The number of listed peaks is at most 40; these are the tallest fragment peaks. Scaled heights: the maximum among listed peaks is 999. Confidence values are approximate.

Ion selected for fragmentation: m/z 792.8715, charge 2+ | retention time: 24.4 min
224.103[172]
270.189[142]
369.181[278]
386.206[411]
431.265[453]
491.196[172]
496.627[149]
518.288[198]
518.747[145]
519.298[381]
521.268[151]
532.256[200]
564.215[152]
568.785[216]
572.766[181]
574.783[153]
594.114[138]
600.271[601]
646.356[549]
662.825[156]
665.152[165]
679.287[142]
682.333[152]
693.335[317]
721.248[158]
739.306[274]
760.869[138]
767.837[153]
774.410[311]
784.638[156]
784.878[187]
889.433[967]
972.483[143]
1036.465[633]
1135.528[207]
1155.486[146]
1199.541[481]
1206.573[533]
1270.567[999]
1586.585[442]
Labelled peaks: y11 1270.567, y8 889.433, y9 1036.465, y10++ 600.271, y6 646.356, y11-CH4SO 1206.573, y10 1199.541, y4 431.265, b4 386.206, y7 774.410, b4-NH3 369.181, y5 518.288, y9++ 518.747, b6-NH3 679.287, p-CH4SO++ 760.869
Sequence: NSIAYM(ox)DQQSGNLK (99%)
Modified residues: oxidation on M6
Formula: C65H105N19O25S
Precursor error: +2.2 ppm
Explained intensity: 58%
Cleavages seen: 8 of 13
Measured neutral mass: 1583.728 Da
Order taken from the database: N1-I3, G11-K14

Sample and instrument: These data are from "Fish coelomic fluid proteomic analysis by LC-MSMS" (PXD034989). Enzyme: trypsin. For these measurements the instrument was timsTOF Pro.